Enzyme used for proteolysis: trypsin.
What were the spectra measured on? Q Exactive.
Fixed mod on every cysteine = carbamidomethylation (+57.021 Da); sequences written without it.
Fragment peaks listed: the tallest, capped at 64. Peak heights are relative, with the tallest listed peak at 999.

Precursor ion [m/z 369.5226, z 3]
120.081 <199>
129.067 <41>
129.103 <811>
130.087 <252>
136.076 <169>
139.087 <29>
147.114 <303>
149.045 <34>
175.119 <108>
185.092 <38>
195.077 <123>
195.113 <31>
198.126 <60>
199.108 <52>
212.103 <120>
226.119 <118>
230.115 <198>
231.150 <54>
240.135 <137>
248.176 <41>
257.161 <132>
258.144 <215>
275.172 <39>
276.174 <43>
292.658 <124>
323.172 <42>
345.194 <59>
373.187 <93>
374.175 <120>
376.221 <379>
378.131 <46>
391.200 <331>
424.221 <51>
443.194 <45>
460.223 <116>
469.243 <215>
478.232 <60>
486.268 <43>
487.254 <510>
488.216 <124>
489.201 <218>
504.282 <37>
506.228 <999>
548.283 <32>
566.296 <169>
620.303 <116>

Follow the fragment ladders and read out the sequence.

The precursor's neutral mass is 1105.546 Da, given m/z 369.5226 and charge 3+.

y series, reading in from the C-terminus, initial value water plus a proton (19.018):
y1 147.114: +128.096 = K
y2 275.172: +128.058 = Q
y3 376.221: +101.049 = T
y4 504.282: +128.061 = Q
Whole peptide (MH+) minus the last y ion: 602.27 = a gap, left open

For the b series, read from the N-terminus and start from a proton (1.007):
b2 276.174: +275.167 = a mass that would fit F + K
b3 391.200: +115.026 = D
b4 506.228: +115.028 = D

Between the cleavages of b 506.228 and y 504.282, by the precursor mass: 97.05 = P

The steps fix {275.167}DDPQTQK, where a mass stands for residues that they leave open.

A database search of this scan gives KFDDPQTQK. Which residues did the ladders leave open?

275.167: KF, 275.163 by calculation
The peptide's calculated mass is 1105.540 Da.

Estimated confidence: 0.99
Fragment assignments: 147.114 is y1, 275.172 is y2, 376.221 is y3, 504.282 is y4, 276.174 is b2, 391.200 is b3, 506.228 is b4, 129.103 is y1-H2O, 130.087 is y1-NH3, 257.161 is y2-H2O, 258.144 is y2-NH3, 486.268 is y4-H2O, 487.254 is y4-NH3, 292.658 is y5-NH3^2+, 373.187 is b3-H2O, 374.175 is b3-NH3, 488.216 is b4-H2O, 489.201 is b4-NH3, 248.176 is a2, 478.232 is a4, 198.126 is int. PQ-CO, 212.103 is int. QT-H2O, 226.119 is int. PQ, 230.115 is int. QT, 378.131 is int. FDD, 120.081 is imm. F